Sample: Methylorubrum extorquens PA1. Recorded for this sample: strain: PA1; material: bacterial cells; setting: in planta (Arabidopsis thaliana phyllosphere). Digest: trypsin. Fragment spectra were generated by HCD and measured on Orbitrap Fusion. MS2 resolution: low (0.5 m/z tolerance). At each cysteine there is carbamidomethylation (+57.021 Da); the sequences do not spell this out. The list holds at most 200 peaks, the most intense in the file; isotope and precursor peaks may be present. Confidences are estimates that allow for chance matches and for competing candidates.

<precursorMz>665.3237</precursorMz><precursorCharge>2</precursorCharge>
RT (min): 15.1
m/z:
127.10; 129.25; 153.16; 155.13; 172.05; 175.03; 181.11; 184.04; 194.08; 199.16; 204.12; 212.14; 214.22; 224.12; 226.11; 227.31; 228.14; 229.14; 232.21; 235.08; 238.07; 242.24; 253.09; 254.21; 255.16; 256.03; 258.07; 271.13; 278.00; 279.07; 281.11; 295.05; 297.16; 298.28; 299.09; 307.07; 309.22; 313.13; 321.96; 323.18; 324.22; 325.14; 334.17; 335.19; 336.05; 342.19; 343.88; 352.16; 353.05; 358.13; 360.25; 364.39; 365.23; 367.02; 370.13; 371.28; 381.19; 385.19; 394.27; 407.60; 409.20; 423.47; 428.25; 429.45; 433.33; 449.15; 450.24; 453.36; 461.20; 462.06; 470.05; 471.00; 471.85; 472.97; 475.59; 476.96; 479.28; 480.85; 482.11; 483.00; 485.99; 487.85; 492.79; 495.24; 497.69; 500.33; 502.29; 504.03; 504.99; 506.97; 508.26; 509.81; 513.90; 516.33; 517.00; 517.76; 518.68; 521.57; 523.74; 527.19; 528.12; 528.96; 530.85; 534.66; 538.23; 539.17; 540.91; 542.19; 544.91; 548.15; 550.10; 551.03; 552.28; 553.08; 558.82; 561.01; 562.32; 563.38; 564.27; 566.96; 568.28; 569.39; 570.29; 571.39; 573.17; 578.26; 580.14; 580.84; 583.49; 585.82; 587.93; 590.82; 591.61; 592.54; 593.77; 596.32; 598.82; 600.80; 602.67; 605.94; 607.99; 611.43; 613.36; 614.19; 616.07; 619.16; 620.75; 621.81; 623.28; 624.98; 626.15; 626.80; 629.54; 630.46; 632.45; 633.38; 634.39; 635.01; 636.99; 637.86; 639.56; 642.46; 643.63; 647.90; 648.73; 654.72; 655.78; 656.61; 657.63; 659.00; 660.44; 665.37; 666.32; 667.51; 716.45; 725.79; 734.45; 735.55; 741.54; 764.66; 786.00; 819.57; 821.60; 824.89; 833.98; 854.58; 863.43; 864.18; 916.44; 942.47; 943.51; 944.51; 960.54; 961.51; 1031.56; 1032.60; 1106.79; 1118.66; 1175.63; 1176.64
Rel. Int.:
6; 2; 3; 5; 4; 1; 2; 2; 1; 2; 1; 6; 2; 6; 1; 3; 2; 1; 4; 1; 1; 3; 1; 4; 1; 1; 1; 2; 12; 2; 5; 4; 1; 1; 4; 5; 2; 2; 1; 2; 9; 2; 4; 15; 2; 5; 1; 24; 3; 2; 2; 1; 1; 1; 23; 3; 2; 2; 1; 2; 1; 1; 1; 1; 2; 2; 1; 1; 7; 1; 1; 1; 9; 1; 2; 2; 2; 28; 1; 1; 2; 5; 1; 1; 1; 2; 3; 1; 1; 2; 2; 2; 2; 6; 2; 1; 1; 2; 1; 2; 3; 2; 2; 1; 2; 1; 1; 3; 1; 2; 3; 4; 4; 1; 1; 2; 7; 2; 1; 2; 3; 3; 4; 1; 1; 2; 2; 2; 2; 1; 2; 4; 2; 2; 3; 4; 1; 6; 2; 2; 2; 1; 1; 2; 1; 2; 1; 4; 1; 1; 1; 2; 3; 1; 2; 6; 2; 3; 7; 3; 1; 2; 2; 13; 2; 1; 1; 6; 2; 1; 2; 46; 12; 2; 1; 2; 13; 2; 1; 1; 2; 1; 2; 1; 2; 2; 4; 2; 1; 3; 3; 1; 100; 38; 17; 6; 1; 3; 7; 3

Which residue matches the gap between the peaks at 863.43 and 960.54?
The gap amounts to 97.11; the matching residue is proline (P) at residue mass 97.05.

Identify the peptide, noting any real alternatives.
{"GPGSAPETATTQGR": 0.99}

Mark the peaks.
960.54 y9 | 961.51 y9 M+1 | 480.85 y9(2+) | 352.16 b5-H2O | 370.13 b5 | 1031.56 y10 | 734.45 y7 | 471.85 y9-H2O(2+) | 562.32 y5 | 1175.63 y12 | 461.20 y4 | 127.10 a2 | 633.38 y6 | 212.14 b3 | 516.33 y10(2+) | 1032.60 y10 M+1 | 155.13 b2 | 281.11 b4-H2O | 863.43 y8 | 232.21 y2 | 299.09 b4 | 596.32 b7 | 1118.66 y11 | 1176.64 y12 M+1 | 353.05 b5-H2O M+1 | 568.28 a7 | 371.28 b5 M+1 | 360.25 y3 | 578.26 b7-H2O | 563.38 y5 M+1 | 634.39 y6 M+1 | 735.55 y7 M+1 | 462.06 y4 M+1

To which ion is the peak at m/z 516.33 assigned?
Ion y10(2+) is the peak at m/z 516.33: the last 10 residues (APETATTQGR), charge 2+.

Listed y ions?
y2, y3, y4, y5, y6, y7, y8, y9, y10, y11 and y12.